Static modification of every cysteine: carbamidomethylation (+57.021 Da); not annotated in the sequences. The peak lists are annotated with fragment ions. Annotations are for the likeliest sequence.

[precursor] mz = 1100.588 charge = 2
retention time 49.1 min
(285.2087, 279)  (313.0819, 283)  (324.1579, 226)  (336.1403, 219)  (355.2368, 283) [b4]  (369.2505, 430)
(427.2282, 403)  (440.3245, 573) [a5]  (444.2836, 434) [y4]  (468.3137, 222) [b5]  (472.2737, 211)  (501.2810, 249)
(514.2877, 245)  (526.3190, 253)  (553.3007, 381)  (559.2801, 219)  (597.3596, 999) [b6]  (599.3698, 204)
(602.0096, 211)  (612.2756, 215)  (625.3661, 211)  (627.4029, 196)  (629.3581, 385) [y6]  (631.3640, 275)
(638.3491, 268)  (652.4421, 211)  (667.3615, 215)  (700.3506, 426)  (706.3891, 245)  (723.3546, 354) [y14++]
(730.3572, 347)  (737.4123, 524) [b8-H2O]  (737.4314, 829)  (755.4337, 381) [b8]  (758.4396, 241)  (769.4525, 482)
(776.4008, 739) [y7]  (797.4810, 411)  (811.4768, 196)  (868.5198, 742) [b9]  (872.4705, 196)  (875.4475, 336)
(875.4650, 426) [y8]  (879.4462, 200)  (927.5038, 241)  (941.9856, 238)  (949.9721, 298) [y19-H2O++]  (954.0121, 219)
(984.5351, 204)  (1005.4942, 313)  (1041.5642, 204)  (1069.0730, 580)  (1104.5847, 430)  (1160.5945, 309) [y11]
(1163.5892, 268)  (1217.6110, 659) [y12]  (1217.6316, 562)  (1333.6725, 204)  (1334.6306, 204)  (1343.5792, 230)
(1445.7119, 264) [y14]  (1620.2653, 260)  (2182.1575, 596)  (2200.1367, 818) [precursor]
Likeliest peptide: LVAAIESALDGGEVVM[Oxidation]GQTPVK (almost certain)
Formula: C95H162N24O33S
Explained intensity: 37%
Bonds covered: 11 of 21
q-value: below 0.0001
Source protein: Uncharacterized protein (D1632_15580, A0A3M7LAC8)
Position in protein: 89-110
Order not shown by the fragments: L1-A4, S7-A8, G12-V14, G17-Q18, T19-K22

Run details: The sample originates from Chryseobacterium nematophagum. Sample details: material: culture supernatant (secreted proteins); time: overnight culture; extract: TCA precipitation. The proteins underwent trypsin digestion. Instrument of acquisition: timsTOF HT.